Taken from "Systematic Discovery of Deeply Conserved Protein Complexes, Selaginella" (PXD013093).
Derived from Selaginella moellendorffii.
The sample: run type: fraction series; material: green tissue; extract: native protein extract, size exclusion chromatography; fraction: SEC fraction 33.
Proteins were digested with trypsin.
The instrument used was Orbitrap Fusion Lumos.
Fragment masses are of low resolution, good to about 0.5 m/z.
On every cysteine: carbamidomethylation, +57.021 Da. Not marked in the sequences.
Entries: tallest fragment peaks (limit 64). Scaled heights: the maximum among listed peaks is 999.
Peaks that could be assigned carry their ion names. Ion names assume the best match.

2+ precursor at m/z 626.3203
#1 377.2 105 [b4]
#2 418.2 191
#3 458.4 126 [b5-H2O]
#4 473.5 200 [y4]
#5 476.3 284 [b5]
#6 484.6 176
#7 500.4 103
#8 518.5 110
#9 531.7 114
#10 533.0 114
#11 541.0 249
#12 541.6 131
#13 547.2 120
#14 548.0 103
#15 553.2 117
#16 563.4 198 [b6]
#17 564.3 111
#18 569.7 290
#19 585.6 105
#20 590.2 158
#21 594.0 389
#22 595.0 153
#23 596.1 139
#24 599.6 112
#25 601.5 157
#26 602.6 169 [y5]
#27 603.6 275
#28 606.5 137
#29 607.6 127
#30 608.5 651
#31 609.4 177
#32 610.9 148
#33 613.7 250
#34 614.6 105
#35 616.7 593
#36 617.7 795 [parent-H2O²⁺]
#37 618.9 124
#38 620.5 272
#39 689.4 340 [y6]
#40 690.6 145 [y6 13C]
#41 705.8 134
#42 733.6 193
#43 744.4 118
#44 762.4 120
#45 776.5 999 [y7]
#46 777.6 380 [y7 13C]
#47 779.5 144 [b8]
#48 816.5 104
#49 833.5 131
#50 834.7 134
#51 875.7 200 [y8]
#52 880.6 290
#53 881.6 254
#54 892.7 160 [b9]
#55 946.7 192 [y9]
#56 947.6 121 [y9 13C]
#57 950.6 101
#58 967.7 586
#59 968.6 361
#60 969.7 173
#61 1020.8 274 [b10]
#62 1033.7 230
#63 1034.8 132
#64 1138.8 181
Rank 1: SAFAVSSEIQGR
Chance of being right: 99%
Not ruled out: none close
Theoretical neutral mass: 1250.6255 Da | Backbone bonds with an ion: 8 of 11 | Measured neutral mass: 1250.626 Da